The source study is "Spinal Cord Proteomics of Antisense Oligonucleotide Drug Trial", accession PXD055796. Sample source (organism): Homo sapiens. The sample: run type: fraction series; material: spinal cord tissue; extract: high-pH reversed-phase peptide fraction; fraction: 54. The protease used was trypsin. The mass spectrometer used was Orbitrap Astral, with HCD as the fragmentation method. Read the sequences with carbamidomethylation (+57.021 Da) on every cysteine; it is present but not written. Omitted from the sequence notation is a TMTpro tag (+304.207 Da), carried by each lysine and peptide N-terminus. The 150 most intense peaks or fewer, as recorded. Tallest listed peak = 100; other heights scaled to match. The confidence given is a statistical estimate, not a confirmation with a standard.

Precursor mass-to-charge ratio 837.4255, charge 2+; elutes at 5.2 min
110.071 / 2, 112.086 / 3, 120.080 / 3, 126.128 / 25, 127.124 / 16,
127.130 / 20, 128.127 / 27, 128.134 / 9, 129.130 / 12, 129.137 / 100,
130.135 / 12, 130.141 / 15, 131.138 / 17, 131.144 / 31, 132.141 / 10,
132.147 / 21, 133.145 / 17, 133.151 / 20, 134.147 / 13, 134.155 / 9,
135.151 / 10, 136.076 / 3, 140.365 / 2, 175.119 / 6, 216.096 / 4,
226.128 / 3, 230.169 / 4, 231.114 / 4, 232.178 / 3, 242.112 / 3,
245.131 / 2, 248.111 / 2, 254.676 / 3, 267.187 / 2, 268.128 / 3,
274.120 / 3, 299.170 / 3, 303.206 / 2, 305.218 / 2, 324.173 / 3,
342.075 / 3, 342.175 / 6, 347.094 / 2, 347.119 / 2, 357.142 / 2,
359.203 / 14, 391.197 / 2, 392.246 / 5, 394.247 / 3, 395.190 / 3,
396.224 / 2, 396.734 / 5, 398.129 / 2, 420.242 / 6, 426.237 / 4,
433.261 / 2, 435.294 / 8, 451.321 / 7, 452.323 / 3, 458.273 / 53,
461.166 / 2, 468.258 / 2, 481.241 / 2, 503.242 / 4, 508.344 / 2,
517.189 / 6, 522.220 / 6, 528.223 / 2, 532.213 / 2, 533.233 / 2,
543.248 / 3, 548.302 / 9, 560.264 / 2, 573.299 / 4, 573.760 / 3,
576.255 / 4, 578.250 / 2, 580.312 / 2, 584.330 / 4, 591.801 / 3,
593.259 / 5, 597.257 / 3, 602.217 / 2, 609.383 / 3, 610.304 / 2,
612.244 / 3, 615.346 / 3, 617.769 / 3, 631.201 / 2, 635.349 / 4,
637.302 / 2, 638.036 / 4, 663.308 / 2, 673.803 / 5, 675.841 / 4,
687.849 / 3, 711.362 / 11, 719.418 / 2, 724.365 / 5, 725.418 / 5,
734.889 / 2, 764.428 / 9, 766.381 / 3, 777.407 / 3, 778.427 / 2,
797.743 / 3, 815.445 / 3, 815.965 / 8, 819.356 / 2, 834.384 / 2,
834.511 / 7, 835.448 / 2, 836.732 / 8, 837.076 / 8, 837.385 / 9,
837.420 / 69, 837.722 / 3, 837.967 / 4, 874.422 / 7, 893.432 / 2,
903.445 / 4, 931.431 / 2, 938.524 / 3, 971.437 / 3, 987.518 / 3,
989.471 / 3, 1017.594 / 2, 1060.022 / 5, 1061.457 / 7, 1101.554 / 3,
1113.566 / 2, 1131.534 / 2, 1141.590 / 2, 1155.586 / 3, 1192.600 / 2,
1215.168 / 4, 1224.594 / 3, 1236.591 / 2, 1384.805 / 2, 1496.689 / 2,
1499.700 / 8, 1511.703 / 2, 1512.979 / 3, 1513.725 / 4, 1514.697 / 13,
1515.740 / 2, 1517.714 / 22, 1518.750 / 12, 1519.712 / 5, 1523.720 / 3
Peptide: DQYYNIDVPSR
Reliability: 0.99
Chemical formula: C68[13C]7H113N17[15N]2O24
Calculated mass: 1672.8381 Da
Mass error: -1.0 ppm
Share of listed intensity explained: 52%
Cleavages seen: 8 of 10
Species: Homo sapiens
Precursor neutral mass: 1672.836 Da
Peak identities: 129.137 (tag reporter), 458.273 (y4), 131.144 (tag reporter), 128.127 (tag reporter), 126.128 (tag reporter), 132.147 (tag reporter), 127.130 (tag reporter), 133.151 (tag reporter), 131.138 (tag reporter), 133.145 (tag reporter), 127.124 (tag reporter), 130.141 (tag reporter), 359.203 (y3), 134.147 (tag reporter), 129.130 (tag reporter), 130.135 (tag reporter), 711.362 (b3), 135.151 (tag reporter), 132.141 (tag reporter), 128.134 (tag reporter), 548.302 (b2), 134.155 (tag reporter), 874.422 (b4), 175.119 (y1), 420.242 (b1), 342.175 (y3-NH3), 392.246 (a1), 573.299 (y5), 112.086 (imm R-NH3), 136.076 (imm Y), 971.437 (b5-NH3), 1101.554 (b6), 391.197 (YNI internal), 1236.591 (y10-H2O)